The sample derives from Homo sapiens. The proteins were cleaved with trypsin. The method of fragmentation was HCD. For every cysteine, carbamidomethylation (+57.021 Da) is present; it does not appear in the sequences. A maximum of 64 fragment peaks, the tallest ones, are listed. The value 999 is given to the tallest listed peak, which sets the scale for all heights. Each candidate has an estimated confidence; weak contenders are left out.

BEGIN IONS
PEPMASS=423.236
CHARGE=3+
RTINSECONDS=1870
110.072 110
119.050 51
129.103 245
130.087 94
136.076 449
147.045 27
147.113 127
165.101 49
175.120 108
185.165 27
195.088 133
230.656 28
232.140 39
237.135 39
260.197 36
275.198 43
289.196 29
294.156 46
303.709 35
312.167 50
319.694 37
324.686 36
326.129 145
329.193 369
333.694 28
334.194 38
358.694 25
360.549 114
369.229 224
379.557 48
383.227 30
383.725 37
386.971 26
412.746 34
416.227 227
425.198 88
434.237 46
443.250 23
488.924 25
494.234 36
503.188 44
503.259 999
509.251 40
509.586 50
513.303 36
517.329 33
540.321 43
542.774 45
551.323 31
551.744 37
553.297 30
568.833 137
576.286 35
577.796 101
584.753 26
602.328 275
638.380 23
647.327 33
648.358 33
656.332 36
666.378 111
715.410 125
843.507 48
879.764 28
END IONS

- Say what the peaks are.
  175.12 → y1+
232.14 → y2+
329.19 → y3+
165.10 → y3++
416.23 → y4+
503.26 → y5+
602.33 → y6+
715.41 → y7+
843.51 → y8+
540.32 → y10++
360.55 → y10+++
568.83 → y11++
379.56 → y11+++
326.13 → b3+
425.20 → b4+
553.30 → b5+
666.38 → b6+
333.69 → b6++
383.23 → b7++
312.17 → y3-NH3+
324.69 → b6-H2O++
638.38 → a6+
195.09 → GH internal
237.14 → HV internal
294.16 → GHV internal
110.07 → immonium H

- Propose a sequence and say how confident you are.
  MGHVKLVSSPGR (99%)